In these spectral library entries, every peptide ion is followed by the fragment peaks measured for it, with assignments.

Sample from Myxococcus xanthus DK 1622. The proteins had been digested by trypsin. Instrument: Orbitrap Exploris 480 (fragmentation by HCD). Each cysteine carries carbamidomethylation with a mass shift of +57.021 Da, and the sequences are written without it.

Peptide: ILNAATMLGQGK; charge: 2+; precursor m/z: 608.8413
257.125 8 internal-NAA
298.212 6
299.173 10 internal-LNA
315.165 3 y3-NH3
325.187 5
332.124 5
332.193 6 y3
341.218 23 b3
343.209 4
347.228 7
350.134 8
353.180 4
354.178 4
358.173 4 internal-NAAT
370.208 8 internal-LNAA
384.258 3 a4
389.215 26 y4
412.256 7 b4
429.210 20
438.270 4
445.209 3
485.751 3
486.751 5 y10-H2O²⁺
487.242 3 y10-NH3²⁺
487.336 6
488.251 3
489.215 3
502.299 20 y5
513.321 6
591.313 4
598.860 14
599.845 4
600.320 3
612.386 7
633.340 20 y6
656.374 5
656.872 6
698.361 3 b7-NH3
711.450 4
712.454 5
713.886 15
734.388 54 y7
760.363 6
763.423 17
787.400 5
798.939 66
800.433 7
805.424 52 y8
840.509 4
855.482 11
857.412 38
876.460 36 y9
886.446 3
911.569 3
956.463 3
969.553 8
970.518 5
972.494 7 y10-H2O
973.484 13 y10-NH3
990.504 100 y10
1086.559 4 y11-NH3
1103.590 15 y11
1110.556 4
1114.548 4
Confidence: 0.99